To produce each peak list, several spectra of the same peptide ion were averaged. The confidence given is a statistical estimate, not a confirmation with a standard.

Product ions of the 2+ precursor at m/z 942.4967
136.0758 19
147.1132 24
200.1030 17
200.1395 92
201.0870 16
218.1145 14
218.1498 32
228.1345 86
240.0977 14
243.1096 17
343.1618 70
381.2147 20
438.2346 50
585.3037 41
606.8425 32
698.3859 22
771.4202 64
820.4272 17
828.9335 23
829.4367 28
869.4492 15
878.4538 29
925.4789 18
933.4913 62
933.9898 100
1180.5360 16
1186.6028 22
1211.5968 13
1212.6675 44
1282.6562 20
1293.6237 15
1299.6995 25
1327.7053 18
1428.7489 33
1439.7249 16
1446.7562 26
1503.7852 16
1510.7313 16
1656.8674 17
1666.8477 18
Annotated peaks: 147.1132 = y1; 218.1498 = y2; 381.2147 = y3; 438.2346 = y4; 585.3037 = y5; 698.3859 = y6; 1212.6675 = y10; 606.8425 = y10++; 1327.7053 = y11; 1428.7489 = y12; 771.4202 = y13++; 1656.8674 = y14; 828.9335 = y14++; 228.1345 = b2; 343.1618 = b3; 1186.6028 = b10; 1299.6995 = b11; 1446.7562 = b12; 1503.7852 = b13; 1666.8477 = b14; 869.4492 = b15++; 820.4272 = y14-NH3++; 1282.6562 = b11-NH3; 200.1395 = a2; 933.4913 = parent-H2O++; 933.9898 = parent-NH3++; 136.0758 = immonium Y; 829.4367 = y14++ M+1
Assignment: NLDITDTREKLFGYAK (confident, 99%)
Chemical formula: C84H134N22O27; Matched intensity: 84%; Cleavages seen: 11 of 15; Residues the ladder does not order: N1-L2, T7-K10

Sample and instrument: Sample origin: Escherichia coli. Spectra were acquired by HCD fragmentation.